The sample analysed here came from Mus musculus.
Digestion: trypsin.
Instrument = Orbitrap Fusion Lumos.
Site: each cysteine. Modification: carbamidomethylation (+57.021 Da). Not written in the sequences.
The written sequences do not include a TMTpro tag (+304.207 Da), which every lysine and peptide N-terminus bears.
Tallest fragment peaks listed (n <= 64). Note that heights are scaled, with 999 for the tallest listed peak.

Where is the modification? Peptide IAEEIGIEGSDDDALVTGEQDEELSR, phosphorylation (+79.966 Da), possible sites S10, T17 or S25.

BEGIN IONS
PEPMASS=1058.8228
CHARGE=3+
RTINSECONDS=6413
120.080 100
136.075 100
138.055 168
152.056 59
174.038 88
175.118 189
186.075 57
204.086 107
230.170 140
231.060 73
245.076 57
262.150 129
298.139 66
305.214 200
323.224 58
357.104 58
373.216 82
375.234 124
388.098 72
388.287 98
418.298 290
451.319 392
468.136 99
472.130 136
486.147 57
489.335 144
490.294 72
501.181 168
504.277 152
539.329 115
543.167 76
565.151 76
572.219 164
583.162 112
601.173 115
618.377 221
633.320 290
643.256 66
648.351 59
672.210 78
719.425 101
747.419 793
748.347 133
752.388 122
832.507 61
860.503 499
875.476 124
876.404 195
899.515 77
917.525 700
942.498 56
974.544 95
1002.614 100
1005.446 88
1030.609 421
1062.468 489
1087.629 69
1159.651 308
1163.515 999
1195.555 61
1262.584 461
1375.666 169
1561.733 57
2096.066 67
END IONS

Modified at S10: IAEEIGIEGS[+79.9663]DDDALVTGEQDEELSR. Judged by y10 at 1163.515, y11 at 1262.584 and y12 at 1375.666, the fit is to S10 and not to T17. Modification at S10 explains y9 at 1062.468, y10 at 1163.515 and y11 at 1262.584; modification at S25 does not.

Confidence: 0.99
Assignments:
y1: 175.118
internal DD: 231.060
internal DE: 245.076
y2: 262.150
whole tag: 305.214
y3: 375.234
b1: 418.298
b2: 489.335
y4: 504.277
b3: 618.377
y5: 633.320
a4: 719.425
b4: 747.419
y6: 748.347
a5: 832.507
b5: 860.503
y7: 876.404
b6-H2O: 899.515
b6: 917.525
a7: 1002.614
y8: 1005.446
b7: 1030.609
y9: 1062.468
b8: 1159.651
y10: 1163.515
y11: 1262.584
y12: 1375.666
y14: 1561.733